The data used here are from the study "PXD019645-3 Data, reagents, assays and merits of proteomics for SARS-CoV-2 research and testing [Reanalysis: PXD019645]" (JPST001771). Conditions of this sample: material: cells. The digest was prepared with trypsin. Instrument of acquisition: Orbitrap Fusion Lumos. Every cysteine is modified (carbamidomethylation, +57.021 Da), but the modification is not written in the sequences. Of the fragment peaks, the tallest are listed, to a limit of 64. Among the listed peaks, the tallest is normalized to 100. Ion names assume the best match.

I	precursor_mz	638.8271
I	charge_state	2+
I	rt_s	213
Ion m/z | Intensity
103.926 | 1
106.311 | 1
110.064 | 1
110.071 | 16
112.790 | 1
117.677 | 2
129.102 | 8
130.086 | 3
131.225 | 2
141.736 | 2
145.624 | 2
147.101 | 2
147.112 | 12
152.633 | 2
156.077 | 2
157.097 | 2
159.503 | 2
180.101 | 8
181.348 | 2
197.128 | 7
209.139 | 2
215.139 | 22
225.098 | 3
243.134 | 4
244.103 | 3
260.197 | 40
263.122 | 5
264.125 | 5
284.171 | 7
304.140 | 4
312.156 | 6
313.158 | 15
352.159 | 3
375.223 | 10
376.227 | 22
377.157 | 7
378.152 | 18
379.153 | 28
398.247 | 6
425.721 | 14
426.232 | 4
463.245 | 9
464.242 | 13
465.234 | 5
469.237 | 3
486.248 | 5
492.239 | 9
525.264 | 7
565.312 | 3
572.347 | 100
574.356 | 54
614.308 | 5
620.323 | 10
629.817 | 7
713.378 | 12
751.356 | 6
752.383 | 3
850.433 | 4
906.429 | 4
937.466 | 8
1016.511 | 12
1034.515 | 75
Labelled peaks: y1+ +K = 147.112; y2+ +H = 284.171; y4+ +AM = 486.248; y5+ +Q = 614.308; y6+ +V = 713.378; y7+ +H = 850.433; y7++ = 425.721; y8+ +S = 937.466; y8++ = 469.237; y9+ +P = 1034.515; b2+ +EL = 243.134; y1-H2O+ = 129.102; y1-NH3+ = 130.086; y9-H2O+ = 1016.511; a2+ = 215.139; precursor-H2O++ = 629.817; imm H = 110.071
Best hit: ELPSHVQAMHK, probability 0.99
Elemental formula: C55H89N17O16S | Monoisotopic mass: 1275.6394 Da | Matched intensity: 33% | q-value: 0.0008 | Precursor neutral mass: 1275.640 Da | Stretches of unproven order: E1-L2, A8-M9